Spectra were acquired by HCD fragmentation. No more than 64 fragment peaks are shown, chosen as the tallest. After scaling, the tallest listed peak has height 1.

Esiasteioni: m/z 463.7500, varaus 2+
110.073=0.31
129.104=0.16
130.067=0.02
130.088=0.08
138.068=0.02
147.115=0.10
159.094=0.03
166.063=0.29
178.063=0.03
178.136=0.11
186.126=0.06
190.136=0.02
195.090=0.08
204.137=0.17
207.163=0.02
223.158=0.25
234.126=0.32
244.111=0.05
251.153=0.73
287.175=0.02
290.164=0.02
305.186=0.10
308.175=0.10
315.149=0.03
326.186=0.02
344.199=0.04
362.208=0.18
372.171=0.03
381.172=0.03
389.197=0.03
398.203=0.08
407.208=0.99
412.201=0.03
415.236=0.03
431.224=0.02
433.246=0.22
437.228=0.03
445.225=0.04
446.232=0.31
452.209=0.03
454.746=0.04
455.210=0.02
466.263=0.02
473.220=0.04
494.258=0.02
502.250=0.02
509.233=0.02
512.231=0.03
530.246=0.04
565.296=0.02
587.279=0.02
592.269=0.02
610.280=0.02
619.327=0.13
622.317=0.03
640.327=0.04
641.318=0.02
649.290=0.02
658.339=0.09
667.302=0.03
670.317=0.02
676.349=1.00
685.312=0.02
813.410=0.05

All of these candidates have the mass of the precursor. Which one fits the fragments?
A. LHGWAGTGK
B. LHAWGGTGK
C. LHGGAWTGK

Candidate A: LHGWAGTGK.

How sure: firm, 99%
Peak labels:
immonium H: 110.073
y1-H2O: 129.104
y1-NH3: 130.088
y1: 147.115
immonium W: 159.094
y2-H2O: 186.126
internal-HG: 195.090
y2: 204.137
a2: 223.158
internal-GW: 244.111
b2: 251.153
y3-H2O: 287.175
b3-H2O: 290.164
y3: 305.186
b3: 308.175
internal-GWA: 315.149
y4-H2O: 344.199
y4: 362.208
internal-GWAG: 372.171
internal-HGW: 381.172
y8-H2O^2: 398.203
y8^2: 407.208
y5-H2O: 415.236
y5: 433.246
internal-HGWA: 452.209
precursor-H2O^2: 454.746
a4: 466.263
b4: 494.258
b5: 565.296
y6: 619.327
b6: 622.317
y7-H2O: 658.339
y7: 676.349
y8: 813.410